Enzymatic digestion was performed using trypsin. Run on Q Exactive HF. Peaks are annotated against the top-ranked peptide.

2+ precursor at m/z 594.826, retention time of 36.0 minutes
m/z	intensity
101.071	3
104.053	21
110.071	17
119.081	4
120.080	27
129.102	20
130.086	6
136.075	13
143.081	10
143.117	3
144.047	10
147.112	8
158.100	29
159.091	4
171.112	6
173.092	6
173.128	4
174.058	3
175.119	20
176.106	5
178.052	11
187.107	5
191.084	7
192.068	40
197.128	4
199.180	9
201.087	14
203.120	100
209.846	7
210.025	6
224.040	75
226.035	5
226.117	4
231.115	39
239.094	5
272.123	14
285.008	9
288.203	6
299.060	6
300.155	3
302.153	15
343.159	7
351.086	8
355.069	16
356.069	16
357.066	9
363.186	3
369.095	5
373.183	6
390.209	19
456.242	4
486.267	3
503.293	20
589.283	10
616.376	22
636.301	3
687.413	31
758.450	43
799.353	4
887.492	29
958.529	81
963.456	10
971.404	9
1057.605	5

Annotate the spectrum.
101.071 → imm. Q
104.053 → imm. M
143.081 → int AA
143.117 → int VA-CO
171.112 → int VA
173.092 → int AE-CO
175.119 → y1
201.087 → int AE
203.120 → a2
231.115 → b2
272.123 → int AEA
300.155 → int VAE
302.153 → b3
343.159 → int AEAA
373.183 → y3-NH3
390.209 → y3
486.267 → y4-NH3
503.293 → y4
616.376 → y5
687.413 → y6
758.450 → y7
887.492 → y8
958.529 → y9
1057.605 → y10

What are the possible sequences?
MVAEAALLSQR
Certainty: 99%

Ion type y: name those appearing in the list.
y1, y3, y4, y5, y6, y7, y8, y9 and y10.

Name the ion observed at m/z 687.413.
The peak at m/z 687.413 is assigned to y6, which represents the last 6 residues (ALLSQR), charge 1+.

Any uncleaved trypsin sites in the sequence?
Count: 0.